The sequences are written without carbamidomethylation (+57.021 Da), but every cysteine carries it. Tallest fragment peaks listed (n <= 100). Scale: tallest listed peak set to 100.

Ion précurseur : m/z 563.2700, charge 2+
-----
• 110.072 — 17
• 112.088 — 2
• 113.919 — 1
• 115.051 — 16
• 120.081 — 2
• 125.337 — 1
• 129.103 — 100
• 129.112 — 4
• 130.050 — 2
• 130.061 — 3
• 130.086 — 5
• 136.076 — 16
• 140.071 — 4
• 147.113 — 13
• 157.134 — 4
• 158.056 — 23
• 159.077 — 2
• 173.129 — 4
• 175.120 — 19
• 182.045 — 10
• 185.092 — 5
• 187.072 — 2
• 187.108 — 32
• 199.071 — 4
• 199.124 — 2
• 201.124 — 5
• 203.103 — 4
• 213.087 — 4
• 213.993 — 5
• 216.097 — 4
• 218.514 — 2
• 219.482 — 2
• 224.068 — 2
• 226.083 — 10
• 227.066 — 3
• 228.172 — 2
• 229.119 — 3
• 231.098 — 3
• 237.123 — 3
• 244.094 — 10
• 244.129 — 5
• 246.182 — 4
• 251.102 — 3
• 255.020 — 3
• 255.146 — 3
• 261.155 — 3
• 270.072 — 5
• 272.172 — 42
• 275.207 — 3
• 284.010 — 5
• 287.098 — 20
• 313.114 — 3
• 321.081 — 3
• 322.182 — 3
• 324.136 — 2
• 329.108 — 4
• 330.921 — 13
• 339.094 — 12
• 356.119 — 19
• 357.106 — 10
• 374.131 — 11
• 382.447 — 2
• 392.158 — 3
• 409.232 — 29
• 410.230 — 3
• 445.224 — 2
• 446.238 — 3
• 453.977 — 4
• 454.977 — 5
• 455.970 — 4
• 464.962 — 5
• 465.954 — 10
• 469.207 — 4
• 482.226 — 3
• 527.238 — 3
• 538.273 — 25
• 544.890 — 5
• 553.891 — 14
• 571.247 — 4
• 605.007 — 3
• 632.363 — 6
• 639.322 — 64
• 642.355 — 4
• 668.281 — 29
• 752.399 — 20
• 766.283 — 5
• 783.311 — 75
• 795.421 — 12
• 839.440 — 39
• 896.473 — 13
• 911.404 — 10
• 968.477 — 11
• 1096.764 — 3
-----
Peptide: [+43.0058]-NESLTEHPR [0.99]
Mods: carbamylation on the N-terminus | Elemental formula: C45H72N16O18 | Mass error: +3.9 ppm | Share of listed intensity explained: 38% | Backbone bonds with an ion: 8 of 8 | Protein: Protein SCAF11 (SCAF11, Q99590) | Taxon: Homo sapiens | Residues the ladder does not order: none
Fragment matches: 175.120 y1; 272.172 y2; 409.232 y3; 538.273 y4; 639.322 y5; 752.399 y6; 839.440 y7; 968.477 y8; 158.056 b1; 287.098 b2; 374.131 b3; 255.146 y2-NH3; 270.072 b2-NH3; 356.119 b3-H2O; 357.106 b3-NH3; 469.207 b4-H2O; 130.061 a1; 110.072 H immonium; 112.088 R-NH3 immonium

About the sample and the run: Taxonomy: Homo sapiens. Experimental condition: strain: HEK293T; material: cells; method: Q Exactive, data-dependent MS/MS. Enzyme: trypsin. Ion dissociation was performed by HCD.